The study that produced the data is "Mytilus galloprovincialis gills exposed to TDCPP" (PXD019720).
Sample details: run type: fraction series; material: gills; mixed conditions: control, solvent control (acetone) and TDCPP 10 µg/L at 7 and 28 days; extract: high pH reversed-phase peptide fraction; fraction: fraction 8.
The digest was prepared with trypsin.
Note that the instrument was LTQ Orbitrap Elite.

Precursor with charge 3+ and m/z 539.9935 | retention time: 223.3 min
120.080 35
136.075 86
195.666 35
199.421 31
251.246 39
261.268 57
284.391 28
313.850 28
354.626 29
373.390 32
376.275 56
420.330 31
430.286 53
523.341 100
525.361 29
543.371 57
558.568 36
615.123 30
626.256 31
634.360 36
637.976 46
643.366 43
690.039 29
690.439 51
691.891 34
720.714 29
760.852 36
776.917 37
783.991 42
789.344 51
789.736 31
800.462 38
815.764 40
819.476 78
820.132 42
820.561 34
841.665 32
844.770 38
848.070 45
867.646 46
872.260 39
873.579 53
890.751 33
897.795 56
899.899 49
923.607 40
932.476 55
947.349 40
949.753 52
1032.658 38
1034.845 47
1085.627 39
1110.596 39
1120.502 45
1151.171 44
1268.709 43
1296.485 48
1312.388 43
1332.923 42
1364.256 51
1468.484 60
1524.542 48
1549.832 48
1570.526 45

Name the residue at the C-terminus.
Lysine, written K.

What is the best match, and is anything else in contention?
{"[+229.1629]-VTIFEYLFK[+229.1629]": "99%"}

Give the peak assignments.
imm F: 120.080
imm Y: 136.075
y1: 376.275
b2: 430.286
y2: 523.341
b3-H2O: 525.361
b3: 543.371
b4: 690.439
b5: 819.476